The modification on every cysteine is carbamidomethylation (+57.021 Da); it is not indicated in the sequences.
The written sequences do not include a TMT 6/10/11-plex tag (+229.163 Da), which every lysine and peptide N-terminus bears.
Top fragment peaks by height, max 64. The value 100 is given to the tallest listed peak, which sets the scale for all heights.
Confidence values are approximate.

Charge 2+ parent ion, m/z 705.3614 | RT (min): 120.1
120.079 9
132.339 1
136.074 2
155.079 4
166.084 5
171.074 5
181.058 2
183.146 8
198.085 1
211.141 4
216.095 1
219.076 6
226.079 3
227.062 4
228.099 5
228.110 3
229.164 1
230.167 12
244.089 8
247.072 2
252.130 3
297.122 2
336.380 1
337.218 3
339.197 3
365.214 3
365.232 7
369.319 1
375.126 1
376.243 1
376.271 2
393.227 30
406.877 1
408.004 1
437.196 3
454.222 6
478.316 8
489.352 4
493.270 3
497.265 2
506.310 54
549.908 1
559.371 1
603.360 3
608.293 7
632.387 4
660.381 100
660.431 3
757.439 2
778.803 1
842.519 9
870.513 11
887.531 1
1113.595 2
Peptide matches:
- YLPGPLQDMF - 0.99
Chemical formula: C64[13C]4H101N12[15N]O17S | Calculated mass: 1408.7264 Da | Intensity explained: 86%
What each peak is: {"166.084": "y1", "297.122": "y2", "393.227": "b1", "506.310": "b2", "603.360": "b3", "660.381": "b4", "757.439": "b5", "870.513": "b6", "1113.595": "b8", "365.232": "a1", "478.316": "a2", "632.387": "a4", "842.519": "a6", "155.079": "internal PG", "183.146": "internal LP-CO", "211.141": "internal LP", "216.095": "internal QD-CO", "219.076": "internal DM-CO", "244.089": "internal QD", "247.072": "internal DM", "252.130": "internal PGP", "339.197": "internal PLQ", "365.214": "internal LPGP", "375.126": "internal QDM", "454.222": "internal PLQD", "493.270": "internal PGPLQ", "608.293": "internal PGPLQD", "120.079": "immonium F", "136.074": "immonium Y", "230.167": "intact tag"}

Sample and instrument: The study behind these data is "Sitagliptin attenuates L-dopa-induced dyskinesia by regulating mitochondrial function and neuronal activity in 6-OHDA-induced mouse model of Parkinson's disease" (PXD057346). The analysed material came from Mus musculus. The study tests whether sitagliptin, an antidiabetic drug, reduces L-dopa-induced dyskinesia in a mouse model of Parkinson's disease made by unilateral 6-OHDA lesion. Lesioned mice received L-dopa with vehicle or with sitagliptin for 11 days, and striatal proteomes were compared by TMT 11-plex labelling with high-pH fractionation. The proteins had been digested by trypsin. The measurements used Orbitrap Exploris 240 as the mass spectrometer and HCD for fragmentation.